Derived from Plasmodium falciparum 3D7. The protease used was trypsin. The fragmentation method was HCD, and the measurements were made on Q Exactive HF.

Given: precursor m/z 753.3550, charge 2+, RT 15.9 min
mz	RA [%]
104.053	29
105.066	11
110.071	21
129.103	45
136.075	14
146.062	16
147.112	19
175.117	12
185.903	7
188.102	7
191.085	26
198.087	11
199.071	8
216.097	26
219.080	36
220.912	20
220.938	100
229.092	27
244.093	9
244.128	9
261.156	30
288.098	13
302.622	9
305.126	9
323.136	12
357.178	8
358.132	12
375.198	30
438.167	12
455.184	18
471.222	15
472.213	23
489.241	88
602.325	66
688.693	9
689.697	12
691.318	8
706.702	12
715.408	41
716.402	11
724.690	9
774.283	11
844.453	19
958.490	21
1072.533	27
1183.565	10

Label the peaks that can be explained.
M immonium (104.05), y(1)-H2O (129.10), y(1) (147.11), int. SQ-CO (188.10), a(2) (191.09), int. SQ-H2O (198.09), int. SQ (216.10), b(2) (219.08), int. NN (229.09), int. NE (244.09), y(2)-NH3 (244.13), y(2) (261.16), b(3)-H2O (288.10), int. NEI (357.18), int. NNE (358.13), y(3) (375.20), int. NNEI (471.22), y(4)-NH3 (472.21), y(4) (489.24), y(5) (602.33), y(6) (715.41), y(7) (844.45), y(8) (958.49), y(9) (1072.53), y(10)-NH3 (1183.57)

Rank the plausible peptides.
MSSQNNEIINNNK
Match confidence: secure, 99%

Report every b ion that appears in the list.
b2.

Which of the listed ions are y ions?
y1, y2, y3, y4, y5, y6, y7, y8 and y9.

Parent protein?
Ubiquitin-like protein, putative (PF3D7_0922100, Q8I2T2), residues 1253 to 1265.